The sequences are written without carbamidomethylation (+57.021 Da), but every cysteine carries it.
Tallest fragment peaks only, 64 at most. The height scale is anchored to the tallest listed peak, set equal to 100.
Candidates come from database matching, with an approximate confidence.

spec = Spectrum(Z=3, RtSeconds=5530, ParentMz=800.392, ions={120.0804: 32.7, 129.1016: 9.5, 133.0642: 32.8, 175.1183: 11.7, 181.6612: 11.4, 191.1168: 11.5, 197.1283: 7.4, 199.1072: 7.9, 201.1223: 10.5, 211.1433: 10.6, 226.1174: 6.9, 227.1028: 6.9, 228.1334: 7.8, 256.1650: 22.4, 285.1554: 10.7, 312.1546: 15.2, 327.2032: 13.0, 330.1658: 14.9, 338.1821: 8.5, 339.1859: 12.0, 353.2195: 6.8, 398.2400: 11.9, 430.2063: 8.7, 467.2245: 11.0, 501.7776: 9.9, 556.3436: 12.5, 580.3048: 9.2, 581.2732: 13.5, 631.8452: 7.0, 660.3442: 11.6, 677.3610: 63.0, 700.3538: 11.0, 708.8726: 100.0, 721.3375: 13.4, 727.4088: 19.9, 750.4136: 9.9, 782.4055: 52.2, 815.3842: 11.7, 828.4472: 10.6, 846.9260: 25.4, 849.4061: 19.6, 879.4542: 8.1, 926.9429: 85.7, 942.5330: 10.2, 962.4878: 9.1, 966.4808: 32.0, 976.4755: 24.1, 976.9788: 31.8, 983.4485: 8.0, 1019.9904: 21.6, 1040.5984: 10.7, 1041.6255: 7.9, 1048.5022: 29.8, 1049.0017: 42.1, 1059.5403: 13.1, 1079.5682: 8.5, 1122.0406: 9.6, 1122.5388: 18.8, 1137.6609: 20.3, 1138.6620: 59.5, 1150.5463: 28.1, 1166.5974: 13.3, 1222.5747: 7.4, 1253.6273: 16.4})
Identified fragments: 175.1183 y1 +R; 501.7776 y9++; 660.3442 y12++ +GPY; 708.8726 y13++ +P; 782.4055 y14++ +F; 846.9260 y15++ +E; 926.9429 y16++ +C; 976.4755 y17++ +V; 1019.9904 y18++ +S; 1048.5022 y19++ +G; 1122.0406 y20++ +F; 1150.5463 y21++ +G; 700.3538 y13-NH3++; 430.2063 b5-H2O; 129.1016 a2; 120.0804 F immonium; 976.9788 y17++ isotope; 1049.0017 y19++ isotope; 1122.5388 y20++ isotope
Proposed peptide: VGFGSVCEFPGPYPGYSAVRPR
Conf.: confident, 99%
Molecular formula: C110H159N29O30S
Protein: Probable arylsulfatase AtsB (Aryl-sulfate sulphohydrolase) (Sulfatase) (atsB, O65931)

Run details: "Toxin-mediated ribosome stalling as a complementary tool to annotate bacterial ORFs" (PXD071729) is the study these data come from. Species sampled: Mycobacterium tuberculosis H37Rv. Cultures induced with anhydrotetracycline 36 h, labelled with azidohomoalanine 12 h; newly synthesized proteins captured on alkyne click-chemistry resin, on-column trypsin digestion; label-free LC-MS/MS on Orbitrap Eclipse. Digestion: trypsin. Mass spectrometer used: Orbitrap Eclipse.